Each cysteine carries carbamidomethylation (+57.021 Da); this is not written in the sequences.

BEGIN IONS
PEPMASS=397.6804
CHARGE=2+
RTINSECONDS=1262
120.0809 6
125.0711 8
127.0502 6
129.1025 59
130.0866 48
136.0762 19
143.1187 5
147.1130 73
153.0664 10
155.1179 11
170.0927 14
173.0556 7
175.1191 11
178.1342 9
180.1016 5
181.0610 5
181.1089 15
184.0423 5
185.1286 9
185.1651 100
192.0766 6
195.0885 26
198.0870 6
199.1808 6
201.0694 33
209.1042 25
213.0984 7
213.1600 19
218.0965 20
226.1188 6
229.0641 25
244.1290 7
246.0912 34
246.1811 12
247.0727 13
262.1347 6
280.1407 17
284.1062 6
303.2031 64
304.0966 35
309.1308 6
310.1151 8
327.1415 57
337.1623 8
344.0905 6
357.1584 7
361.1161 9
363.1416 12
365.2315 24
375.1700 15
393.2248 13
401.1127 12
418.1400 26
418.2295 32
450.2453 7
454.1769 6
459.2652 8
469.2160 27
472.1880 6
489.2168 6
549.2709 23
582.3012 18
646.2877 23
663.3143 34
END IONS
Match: MNMDGVK
Assignment confidence: 99%
Close rivals: nothing close
Modified residues: none
Monoisotopic mass: 793.3462 Da
Matched intensity: 43%
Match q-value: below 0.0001
Protein: Pyruvate dehydrogenase E1 component (aceE, B4F0Y8)
Protein's organism: Proteus mirabilis
Neutral mass: 793.346 Da
Residues whose order the peaks leave open: none
Identified fragments:
147.1130: y1
303.2031: y3
129.1025: y1-H2O
130.0866: y1-NH3
304.0966: int MDG
663.3143: y6
246.0912: b2
418.2295: y4
418.1400: int NMDG
229.0641: b2-NH3
549.2709: y5
646.2877: y6-NH3
218.0965: a2
246.1811: y2
361.1161: int NMD

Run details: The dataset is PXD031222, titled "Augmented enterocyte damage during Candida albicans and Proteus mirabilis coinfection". Species in the dataset: Candida albicans and Proteus mirabilis HI4320. Sample conditions: strain: HI4320; medium: KBM cell culture medium; treatment: none (unconditioned medium); time: 5 h. Peptides were generated by digestion with trypsin. These spectra were measured on Q Exactive HF.